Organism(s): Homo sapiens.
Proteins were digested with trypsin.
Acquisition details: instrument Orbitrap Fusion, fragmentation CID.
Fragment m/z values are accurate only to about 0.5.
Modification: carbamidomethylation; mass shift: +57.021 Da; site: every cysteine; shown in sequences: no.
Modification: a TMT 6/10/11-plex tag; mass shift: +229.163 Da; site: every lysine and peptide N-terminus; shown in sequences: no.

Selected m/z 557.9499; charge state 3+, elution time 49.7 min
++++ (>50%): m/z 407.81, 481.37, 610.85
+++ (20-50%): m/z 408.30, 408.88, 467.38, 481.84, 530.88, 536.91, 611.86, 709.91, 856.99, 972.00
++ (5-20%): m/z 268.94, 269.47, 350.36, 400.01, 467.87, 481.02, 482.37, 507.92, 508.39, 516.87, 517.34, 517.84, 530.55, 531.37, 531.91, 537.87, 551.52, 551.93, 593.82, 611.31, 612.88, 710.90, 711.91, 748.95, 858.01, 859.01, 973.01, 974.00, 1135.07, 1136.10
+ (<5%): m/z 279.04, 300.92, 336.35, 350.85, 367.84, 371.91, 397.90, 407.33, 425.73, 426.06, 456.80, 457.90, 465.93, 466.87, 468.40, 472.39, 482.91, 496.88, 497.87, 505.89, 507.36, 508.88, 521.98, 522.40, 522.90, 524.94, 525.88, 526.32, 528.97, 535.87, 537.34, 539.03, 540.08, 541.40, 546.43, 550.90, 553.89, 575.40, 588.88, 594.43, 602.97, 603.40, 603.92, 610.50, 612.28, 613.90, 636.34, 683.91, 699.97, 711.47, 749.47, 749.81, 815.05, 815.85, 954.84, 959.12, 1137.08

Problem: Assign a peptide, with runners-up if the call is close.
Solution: AVHYDFVGSYER, probability 99%

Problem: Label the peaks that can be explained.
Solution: 466.87 y_3, 553.89 y_4, 610.85 y_5, 709.91 y_6, 856.99 y_7, 972.00 y_8, 1135.07 y_9, 300.92 b_1, 400.01 b_2, 536.91 b_3, 268.94 b_3^2, 699.97 b_4, 815.05 b_5, 407.81 b_5^2, 481.37 b_6^2, 530.88 b_7^2, 602.97 b_9^2, 748.95 b_11^2, 551.93 precursor-18^3, 710.90 y_6 iso1, 858.01 y_7 iso1, 973.01 y_8 iso1, 1136.10 y_9 iso1

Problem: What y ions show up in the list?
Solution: y3, y4, y5, y6, y7, y8 and y9.

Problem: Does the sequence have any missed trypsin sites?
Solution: There are none.